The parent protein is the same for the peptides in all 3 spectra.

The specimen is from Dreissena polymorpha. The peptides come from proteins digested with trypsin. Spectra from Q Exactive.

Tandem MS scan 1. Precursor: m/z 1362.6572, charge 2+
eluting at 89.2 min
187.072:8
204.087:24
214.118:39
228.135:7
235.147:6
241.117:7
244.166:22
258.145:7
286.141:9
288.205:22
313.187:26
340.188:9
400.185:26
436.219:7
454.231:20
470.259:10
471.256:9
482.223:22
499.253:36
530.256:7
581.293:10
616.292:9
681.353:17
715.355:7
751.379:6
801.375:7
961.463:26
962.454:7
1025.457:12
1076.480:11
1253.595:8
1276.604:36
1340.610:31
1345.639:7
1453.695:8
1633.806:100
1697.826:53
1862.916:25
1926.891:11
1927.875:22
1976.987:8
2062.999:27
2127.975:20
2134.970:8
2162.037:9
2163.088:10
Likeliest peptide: GEVNVVSINDPFISLDYM(ox)VYMFR
P(correct): 0.99
Explained peaks: 187.072 (b2), 258.145 (a3), 286.141 (b3), 313.187 (int. VNV), 400.185 (b4), 471.256 (a5), 482.223 (b5-NH3), 499.253 (b5), 581.293 (b6-NH3), 616.292 (y4), 715.355 (y5), 961.463 (y7-CH4SO), 1025.457 (y7), 1276.604 (y10-CH4SO), 1340.610 (y10), 1453.695 (y11), 1633.806 (y13-CH4SO), 1697.826 (y13), 1862.916 (b17), 1926.891 (y15), 2062.999 (y17-CH4SO)

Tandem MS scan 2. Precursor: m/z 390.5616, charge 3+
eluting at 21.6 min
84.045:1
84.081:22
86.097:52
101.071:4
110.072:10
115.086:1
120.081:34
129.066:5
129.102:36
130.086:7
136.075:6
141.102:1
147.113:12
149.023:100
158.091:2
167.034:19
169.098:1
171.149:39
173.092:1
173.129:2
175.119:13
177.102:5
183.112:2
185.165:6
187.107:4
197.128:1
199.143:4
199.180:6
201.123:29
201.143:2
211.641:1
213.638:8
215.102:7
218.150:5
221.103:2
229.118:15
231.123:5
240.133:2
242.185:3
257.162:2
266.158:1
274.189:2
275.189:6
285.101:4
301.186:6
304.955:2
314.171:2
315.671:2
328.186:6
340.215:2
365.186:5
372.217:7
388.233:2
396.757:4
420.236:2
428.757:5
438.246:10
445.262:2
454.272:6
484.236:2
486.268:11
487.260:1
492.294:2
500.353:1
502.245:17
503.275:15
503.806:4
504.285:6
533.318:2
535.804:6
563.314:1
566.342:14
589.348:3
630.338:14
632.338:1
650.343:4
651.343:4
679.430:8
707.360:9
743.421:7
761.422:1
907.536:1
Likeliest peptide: VVDLIKHM(ox)AK
P(correct): 0.99
Explained peaks: 84.081 (immonium K-NH3), 86.097 (immonium L/I), 110.072 (immonium H), 129.102 (y1-H2O), 130.086 (y1-NH3), 147.113 (y1), 171.149 (a2), 199.143 (b2), 201.123 (y2-NH3), 218.150 (y2), 301.186 (y3-CH4SO), 314.171 (b3), 315.671 (y5^2), 328.186 (int. VDL), 340.215 (y6-CH4SO^2), 365.186 (y3), 372.217 (y6^2), 396.757 (y7-CH4SO^2), 428.757 (y7^2), 438.246 (y4-CH4SO), 454.272 (y8-CH4SO^2), 484.236 (y4-H2O), 486.268 (y8^2), 502.245 (y4), 503.275 (b9-H2O^2), 503.806 (y9-CH4SO^2), 535.804 (y9^2), 566.342 (y5-CH4SO), 630.338 (y5), 679.430 (y6-CH4SO), 743.421 (y6), 907.536 (y8-CH4SO)

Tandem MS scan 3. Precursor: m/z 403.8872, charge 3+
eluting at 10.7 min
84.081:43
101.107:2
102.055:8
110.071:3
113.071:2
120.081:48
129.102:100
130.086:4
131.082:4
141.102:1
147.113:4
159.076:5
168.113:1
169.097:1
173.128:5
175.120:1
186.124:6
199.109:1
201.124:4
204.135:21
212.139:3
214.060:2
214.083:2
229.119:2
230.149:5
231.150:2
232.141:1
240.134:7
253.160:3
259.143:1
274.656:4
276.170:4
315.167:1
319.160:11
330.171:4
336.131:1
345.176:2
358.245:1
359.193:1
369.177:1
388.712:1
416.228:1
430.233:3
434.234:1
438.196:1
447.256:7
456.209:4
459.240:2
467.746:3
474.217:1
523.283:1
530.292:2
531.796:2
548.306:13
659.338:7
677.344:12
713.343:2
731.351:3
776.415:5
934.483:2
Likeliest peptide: FKGTVETKDGK
P(correct): 0.99
Explained peaks: 84.081 (immonium K-NH3), 101.107 (immonium K), 102.055 (immonium E), 120.081 (immonium F), 129.102 (y1-H2O), 130.086 (y1-NH3), 131.082 (int. GT-CO), 147.113 (y1), 159.076 (int. GT), 173.128 (int. TV-CO), 186.124 (y2-H2O), 201.124 (int. TV), 204.135 (y2), 212.139 (int. TK-H2O), 229.119 (int. VE), 230.149 (int. TK), 259.143 (b2-NH3), 274.656 (y5^2), 276.170 (b2), 319.160 (y3), 330.171 (y6-H2O^2), 345.176 (int. TKD), 359.193 (int. ETK), 388.712 (y7^2), 416.228 (b4-H2O), 430.233 (y4-NH3), 434.234 (b4), 447.256 (y4), 467.746 (y9^2), 474.217 (int. ETKD), 523.283 (y10-NH3^2), 530.292 (y5-H2O), 531.796 (y10^2), 548.306 (y5), 659.338 (y6-H2O), 677.344 (y6), 776.415 (y7), 934.483 (y9)

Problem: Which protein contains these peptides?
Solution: Glyceraldehyde-3-phosphate dehydrogenase (DPMN_123012, A0A9D4GTI0).

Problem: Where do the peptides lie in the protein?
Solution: GEVNVVSINDPFISLDYMVYMFR (26-48), FKGTVETKDGK (56-66), VVDLIKHMAK (324-333).

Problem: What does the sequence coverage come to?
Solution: 44 of 337 residues; coverage 13%.